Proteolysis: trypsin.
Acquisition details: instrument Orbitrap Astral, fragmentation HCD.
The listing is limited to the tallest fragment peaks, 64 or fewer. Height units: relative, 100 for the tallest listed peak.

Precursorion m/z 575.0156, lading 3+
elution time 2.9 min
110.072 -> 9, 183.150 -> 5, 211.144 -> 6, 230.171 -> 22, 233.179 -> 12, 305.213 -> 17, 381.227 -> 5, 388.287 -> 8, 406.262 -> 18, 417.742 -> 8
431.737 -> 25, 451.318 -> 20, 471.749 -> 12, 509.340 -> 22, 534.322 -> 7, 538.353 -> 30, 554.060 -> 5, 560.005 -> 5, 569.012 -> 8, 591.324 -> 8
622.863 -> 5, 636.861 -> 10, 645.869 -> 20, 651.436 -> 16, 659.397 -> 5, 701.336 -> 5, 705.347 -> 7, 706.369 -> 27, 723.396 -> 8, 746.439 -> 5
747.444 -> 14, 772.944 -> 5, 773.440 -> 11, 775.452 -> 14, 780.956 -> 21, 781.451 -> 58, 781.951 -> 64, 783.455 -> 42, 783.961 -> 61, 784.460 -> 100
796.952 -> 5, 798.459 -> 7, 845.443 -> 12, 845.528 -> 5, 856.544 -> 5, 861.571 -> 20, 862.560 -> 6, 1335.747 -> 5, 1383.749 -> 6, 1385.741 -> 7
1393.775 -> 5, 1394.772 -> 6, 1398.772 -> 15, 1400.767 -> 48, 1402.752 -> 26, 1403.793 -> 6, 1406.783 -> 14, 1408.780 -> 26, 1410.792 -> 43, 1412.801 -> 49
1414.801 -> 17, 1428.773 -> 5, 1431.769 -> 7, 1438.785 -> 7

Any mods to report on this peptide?
Yes, report a TMTpro tag on the N-terminus and a TMTpro tag on K10.

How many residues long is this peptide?
10 residues.

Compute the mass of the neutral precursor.
M = (m/z − 1.00728) × 3 = 1722.025 Da.

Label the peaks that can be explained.
451.318: y1, 538.353: y2, 651.436: y3, 861.571: y5, 509.340: y6++, 659.397: y9++, 406.262: b1, 534.322: b2, 706.369: b4, 431.737: b5++, 636.861: b9++, 845.443: b5-NH3, 471.749: b6-NH3++, 569.012: precursor-H2O+++, 305.213: whole tag

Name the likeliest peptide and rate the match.
(+304.21)-TQGDRPLLSK(+304.21) 0.99

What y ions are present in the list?
y1, y2, y3, y5, y6 and y9.

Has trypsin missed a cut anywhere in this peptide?
There are none.

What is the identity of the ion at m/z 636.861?
Peak m/z 636.861 -> b9++: the first 9 residues (TQGDRPLLS), charge 2+.